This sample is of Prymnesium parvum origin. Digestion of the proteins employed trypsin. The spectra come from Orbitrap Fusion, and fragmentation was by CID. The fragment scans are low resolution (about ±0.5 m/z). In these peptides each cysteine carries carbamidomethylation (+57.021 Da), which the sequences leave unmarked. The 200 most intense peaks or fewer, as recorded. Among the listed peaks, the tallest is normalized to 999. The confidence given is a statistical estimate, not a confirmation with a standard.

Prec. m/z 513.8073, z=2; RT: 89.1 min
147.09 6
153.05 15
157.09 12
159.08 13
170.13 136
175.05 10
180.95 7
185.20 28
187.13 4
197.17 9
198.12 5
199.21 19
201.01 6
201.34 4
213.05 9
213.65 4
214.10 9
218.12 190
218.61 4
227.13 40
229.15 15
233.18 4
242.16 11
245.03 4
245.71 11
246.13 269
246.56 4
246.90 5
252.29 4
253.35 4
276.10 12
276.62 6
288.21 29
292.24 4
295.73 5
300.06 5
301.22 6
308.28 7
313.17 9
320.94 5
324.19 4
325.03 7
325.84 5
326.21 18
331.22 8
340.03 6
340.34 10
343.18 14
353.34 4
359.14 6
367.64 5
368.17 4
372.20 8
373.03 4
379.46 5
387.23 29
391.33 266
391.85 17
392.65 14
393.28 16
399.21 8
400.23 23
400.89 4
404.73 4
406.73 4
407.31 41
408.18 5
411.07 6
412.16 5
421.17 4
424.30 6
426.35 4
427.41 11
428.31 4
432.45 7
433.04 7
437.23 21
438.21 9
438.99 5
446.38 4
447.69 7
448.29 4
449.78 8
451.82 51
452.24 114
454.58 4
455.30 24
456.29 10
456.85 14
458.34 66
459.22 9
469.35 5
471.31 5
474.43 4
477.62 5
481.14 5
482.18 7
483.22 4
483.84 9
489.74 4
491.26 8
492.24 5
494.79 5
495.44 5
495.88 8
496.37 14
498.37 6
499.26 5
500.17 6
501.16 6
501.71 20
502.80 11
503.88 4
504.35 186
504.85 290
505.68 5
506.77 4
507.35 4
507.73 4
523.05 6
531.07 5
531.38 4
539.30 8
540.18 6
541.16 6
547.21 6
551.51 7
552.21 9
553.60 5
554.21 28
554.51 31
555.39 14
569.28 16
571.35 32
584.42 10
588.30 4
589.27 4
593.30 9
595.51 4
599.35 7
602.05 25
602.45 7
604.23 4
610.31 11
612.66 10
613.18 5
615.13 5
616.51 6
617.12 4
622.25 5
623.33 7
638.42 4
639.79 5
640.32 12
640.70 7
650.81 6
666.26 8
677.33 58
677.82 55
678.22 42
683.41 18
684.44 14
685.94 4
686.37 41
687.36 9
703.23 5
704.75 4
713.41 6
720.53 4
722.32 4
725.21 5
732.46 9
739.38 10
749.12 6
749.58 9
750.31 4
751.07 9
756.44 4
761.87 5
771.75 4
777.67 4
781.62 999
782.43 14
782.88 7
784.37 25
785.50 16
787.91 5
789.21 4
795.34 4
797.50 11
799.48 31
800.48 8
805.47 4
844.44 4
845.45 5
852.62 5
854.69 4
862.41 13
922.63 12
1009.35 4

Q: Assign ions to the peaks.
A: 218.12 = a2; 246.13 = b2; 288.21 = y2; 387.23 = y3; 391.33 = y7++; 458.34 = y4; 459.22 = y4 M+1; 504.85 = precursor-H2O++; 554.51 = y5-NH3; 555.39 = y5-NH3 M+1; 571.35 = y5; 781.62 = y7; 782.43 = y7 M+1

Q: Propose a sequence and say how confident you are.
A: NMPLIAVIR
Confidence: 99%

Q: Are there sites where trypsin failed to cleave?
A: There are none.

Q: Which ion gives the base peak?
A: m/z 781.62 corresponds to y7, i.e. the last 7 residues (PLIAVIR), charge 1+.